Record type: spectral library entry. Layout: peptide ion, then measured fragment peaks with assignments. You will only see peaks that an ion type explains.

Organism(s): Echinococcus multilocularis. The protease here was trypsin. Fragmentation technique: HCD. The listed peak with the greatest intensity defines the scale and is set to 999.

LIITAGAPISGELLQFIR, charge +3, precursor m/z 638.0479
> 169.097=160 <internal AP>
> 175.119=486 <y1>
> 183.150=678 <internal PI-CO>
> 199.181=999 <a2>
> 211.144=245 <internal PI>
> 215.139=193 <internal IT>
> 227.176=582 <b2>
> 230.114=182 <internal TAG>
> 288.203=176 <y2>
> 301.151=211 <internal TAGA>
> 435.270=385 <y3>
> 484.243=160 <internal PISGE>
> 563.329=640 <y4>
> 640.403=190 <b7>
> 676.415=704 <y5>
> 789.502=339 <y6>
> 975.563=392 <y8>
> 1062.593=845 <y9>
> 1272.737=315 <y11>
Reliability: 99%

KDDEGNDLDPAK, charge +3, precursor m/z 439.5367
> 102.055=150 <imm. E>
> 129.102=527 <y1-H2O>
> 130.086=279 <y1-NH3>
> 141.102=97 <internal PA-CO>
> 147.113=439 <y1>
> 158.105=75 <y3(2+)>
> 169.097=106 <internal PA>
> 201.123=117 <y2-NH3>
> 218.150=220 <y2>
> 226.119=72 <b2-H2O>
> 244.128=78 <b2>
> 315.202=999 <y3>
> 359.155=119 <b3>
> 430.231=263 <y4>
> 488.198=100 <b4>
> 543.312=88 <y5>
> 545.221=67 <b5>
> 658.343=65 <y6>
> 757.259=148 <b7-NH3>
> 774.289=201 <b7>
Reliability: 99%

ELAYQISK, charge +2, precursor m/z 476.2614
> 84.045=144 <imm. E-H2O>
> 84.081=221 <imm. K-NH3>
> 86.097=999 <imm. L/I>
> 101.071=181 <imm. Q>
> 102.056=112 <a1>
> 129.102=257 <y1-H2O>
> 130.087=77 <y1-NH3>
> 136.076=537 <imm. Y>
> 147.113=168 <y1>
> 173.129=73 <internal IS-CO>
> 201.123=71 <internal IS>
> 207.113=140 <internal AY-CO>
> 215.139=341 <a2>
> 225.121=77 <b2-H2O>
> 234.145=237 <y2>
> 235.108=56 <internal AY>
> 243.135=54 <b2>
> 292.129=157 <internal YQ>
> 347.228=152 <y3>
> 363.167=159 <internal AYQ>
> 457.278=66 <y4-H2O>
> 458.261=110 <y4-NH3>
> 638.349=99 <y5>
> 709.385=130 <y6>
Reliability: 99%

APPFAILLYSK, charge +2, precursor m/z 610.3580
> 86.097=988 <imm. L/I>
> 120.081=472 <imm. F>
> 129.102=298 <y1-H2O>
> 130.087=126 <y1-NH3>
> 136.076=241 <imm. Y>
> 141.102=999 <a2>
> 147.113=163 <y1>
> 157.133=101 <internal AI-CO>
> 169.097=496 <b2>
> 185.129=87 <internal AI>
> 199.180=94 <internal IL-CO>
> 217.134=179 <internal PF-CO>
> 227.175=98 <internal IL>
> 234.145=191 <y2>
> 245.130=117 <internal PF>
> 316.166=269 <internal PFA>
> 397.208=151 <y3>
> 413.218=78 <b4>
> 429.248=222 <internal PFAI>
> 510.293=117 <y4>
> 526.309=150 <y9(2+)>
> 542.335=235 <internal PFAIL>
> 574.840=193 <y10(2+)>
> 623.377=79 <y5>
> 655.420=112 <internal PFAILL>
> 736.457=83 <y6>
> 807.498=122 <y7>
> 954.557=82 <y8>
> 1051.619=291 <y9>
Reliability: 99%

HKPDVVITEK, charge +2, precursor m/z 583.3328
> 84.045=81 <imm. E-H2O>
> 84.081=336 <imm. K-NH3>
> 86.097=178 <imm. L/I>
> 102.055=59 <imm. E>
> 110.072=999 <imm. H>
> 129.102=908 <y1-H2O>
> 130.087=171 <y1-NH3>
> 147.113=178 <y1>
> 185.092=90 <internal PD-CO>
> 213.087=78 <internal PD>
> 248.150=204 <b2-H2O>
> 258.144=50 <y2-H2O>
> 266.161=271 <b2>
> 312.156=157 <internal PDV>
> 377.203=137 <y3>
> 411.223=200 <internal PDVV>
> 490.287=93 <y4>
> 514.799=39 <y9(2+)>
> 524.308=77 <internal PDVVI>
> 688.418=54 <y6>
> 900.503=420 <y8>
Reliability: 99%

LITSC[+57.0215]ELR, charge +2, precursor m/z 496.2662
> 74.061=36 <imm. T>
> 84.045=41 <imm. E-H2O>
> 86.097=999 <imm. L/I>
> 112.087=22 <imm. R-NH3>
> 133.043=24 <imm. C(cam)>
> 158.093=28 <y1-NH3>
> 161.092=22 <internal TS-CO>
> 175.119=133 <y1>
> 187.145=20 <internal IT-CO>
> 189.087=20 <internal TS>
> 199.181=671 <a2>
> 215.139=23 <internal IT>
> 227.175=135 <b2>
> 288.203=114 <y2>
> 290.080=30 <internal C[+57.0215]E>
> 417.248=30 <y3>
> 478.158=24 <internal TSC[+57.0215]E>
> 560.247=18 <y4-NH3>
> 577.277=72 <y4>
> 664.308=131 <y5>
> 747.344=24 <y6-H2O>
> 765.356=572 <y6>
> 878.436=40 <y7>
Reliability: 99%